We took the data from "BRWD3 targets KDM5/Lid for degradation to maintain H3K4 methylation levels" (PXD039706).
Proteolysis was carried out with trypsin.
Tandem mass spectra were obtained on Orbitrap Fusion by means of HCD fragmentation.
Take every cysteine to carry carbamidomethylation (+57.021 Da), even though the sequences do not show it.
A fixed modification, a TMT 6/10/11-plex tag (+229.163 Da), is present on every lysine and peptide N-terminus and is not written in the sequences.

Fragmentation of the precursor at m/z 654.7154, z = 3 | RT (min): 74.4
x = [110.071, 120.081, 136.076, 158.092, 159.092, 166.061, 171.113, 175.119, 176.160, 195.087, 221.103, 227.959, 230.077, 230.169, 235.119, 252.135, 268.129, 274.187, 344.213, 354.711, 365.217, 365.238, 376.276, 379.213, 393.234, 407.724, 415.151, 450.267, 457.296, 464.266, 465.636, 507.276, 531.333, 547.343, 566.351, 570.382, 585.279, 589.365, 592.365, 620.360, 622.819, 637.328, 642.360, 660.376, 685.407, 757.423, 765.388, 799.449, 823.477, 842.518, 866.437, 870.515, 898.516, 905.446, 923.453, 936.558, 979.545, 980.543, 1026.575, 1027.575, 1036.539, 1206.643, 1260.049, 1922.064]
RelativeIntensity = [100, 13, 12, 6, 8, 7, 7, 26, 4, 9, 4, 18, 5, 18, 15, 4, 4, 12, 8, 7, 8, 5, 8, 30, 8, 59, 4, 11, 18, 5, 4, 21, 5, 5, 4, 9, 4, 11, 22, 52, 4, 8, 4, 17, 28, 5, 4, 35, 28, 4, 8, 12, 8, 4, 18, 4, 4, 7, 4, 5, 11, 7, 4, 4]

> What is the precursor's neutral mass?
In daltons, 1961.124, from (m/z − 1.00728) × 3.

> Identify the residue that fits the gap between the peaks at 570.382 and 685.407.
Gap of 115.025 observed, consistent with residue mass 115.027 for aspartate (D).

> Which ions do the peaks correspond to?
ion	m/z
y1	175.12
y5	589.37
y7	823.48
y8	936.56
b1	344.21
b2	457.30
b3	570.38
b4	685.41
b5	799.45
b6	898.52
b7	1026.58
y1-NH3	158.09
y6-H2O++	354.71
imm. H	110.07
cleaved tag	230.17
b7 isotope	1027.58

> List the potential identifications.
1) NIIDNVQLPHTLLSR	very high, 99%

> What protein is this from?
DNA replication licensing factor MCM4 (dpa, Q26454), residues 631 to 645.

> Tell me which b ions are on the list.
b1, b2, b3, b4, b5, b6 and b7.

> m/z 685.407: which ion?
m/z 685.407, ion b4, the first 4 residues (NIID), charge 1+.

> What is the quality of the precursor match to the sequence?
Calc. m/z 654.7160, error -0.9 ppm.